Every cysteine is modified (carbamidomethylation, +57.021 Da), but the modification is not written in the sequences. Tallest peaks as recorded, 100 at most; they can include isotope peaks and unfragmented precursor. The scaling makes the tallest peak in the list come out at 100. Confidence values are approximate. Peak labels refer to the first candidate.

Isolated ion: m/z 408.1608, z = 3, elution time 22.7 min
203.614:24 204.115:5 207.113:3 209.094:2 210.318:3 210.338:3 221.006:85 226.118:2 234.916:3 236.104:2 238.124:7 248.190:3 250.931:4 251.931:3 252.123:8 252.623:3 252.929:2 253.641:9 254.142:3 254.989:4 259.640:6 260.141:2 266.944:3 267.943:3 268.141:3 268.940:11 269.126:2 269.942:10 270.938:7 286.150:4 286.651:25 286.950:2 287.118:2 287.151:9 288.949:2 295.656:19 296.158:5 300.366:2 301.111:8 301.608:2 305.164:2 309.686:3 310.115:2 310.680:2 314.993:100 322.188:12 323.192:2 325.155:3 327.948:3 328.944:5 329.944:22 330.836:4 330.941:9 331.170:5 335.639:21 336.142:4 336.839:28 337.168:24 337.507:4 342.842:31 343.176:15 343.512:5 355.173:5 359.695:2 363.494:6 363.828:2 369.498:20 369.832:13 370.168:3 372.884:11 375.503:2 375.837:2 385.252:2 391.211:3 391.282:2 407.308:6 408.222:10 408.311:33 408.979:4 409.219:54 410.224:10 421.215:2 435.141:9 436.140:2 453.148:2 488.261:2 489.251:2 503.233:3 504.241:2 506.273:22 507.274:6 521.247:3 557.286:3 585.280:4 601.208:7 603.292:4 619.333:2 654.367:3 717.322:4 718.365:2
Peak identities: y4^2+ (253.641) | y4^2+ iso1 (254.142) | b2-H2O (268.141) | b2-NH3 (269.126) | b2 (286.150) | y2-NH3 (305.164) | b5-H3PO4^2+ (310.115) | y2 (322.188) | y2 iso1 (323.192) | b3-H3PO4 (355.173) | precursor-H3PO4^3+ (375.503) | precursor-H3PO4^3+ iso1 (375.837) | y3-H2O (391.211) | b3-H2O (435.141) | b3 (453.148) | y4-H2O (488.261) | y4-NH3 (489.251) | y4 (506.273) | y4 iso1 (507.274)
Potential peptides:
* ERS(ph)PS(ph)PSFR: very likely
Modified residues: phosphorylation on S3 and phosphorylation on S5; Elemental formula: C45H73N15O21P2; Backbone bonds with an ion: 4 of 8; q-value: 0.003; Protein: Choline-phosphate cytidylyltransferase A (PCYT1A, P49585); Position in protein: 327-335

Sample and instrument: The sample material stems from Homo sapiens. Protein digestion was performed with trypsin. The mass spectrometer used was Q Exactive HF-X, with HCD as the fragmentation method.